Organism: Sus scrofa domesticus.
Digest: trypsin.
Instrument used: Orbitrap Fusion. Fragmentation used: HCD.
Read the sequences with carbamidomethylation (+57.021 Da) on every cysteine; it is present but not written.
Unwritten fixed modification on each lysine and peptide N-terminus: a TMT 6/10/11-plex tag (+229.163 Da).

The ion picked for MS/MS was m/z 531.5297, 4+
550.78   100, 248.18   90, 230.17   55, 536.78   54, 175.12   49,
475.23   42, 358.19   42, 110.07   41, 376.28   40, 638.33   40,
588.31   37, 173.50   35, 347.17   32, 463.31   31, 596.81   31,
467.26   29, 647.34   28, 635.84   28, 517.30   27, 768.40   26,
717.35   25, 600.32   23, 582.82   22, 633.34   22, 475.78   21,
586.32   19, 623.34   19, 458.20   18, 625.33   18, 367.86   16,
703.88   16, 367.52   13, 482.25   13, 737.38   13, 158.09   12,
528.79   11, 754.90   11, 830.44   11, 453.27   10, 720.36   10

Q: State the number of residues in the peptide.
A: 16 residues long.

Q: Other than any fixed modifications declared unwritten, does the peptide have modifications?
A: No, nothing to report.

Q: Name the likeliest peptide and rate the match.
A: QHRPGQQMTLEIQGDR
Match confidence: 0.99

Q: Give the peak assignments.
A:
175.12: y1
347.17: y3
475.23: y4
588.31: y5
717.35: y6
830.44: y7
467.26: b6^2
596.81: b8^2
647.34: b9^2
703.88: b10^2
768.40: b11^2
158.09: y1-NH3
458.20: y4-NH3
638.33: b9-H2O^2
110.07: imm. H
230.17: cleaved tag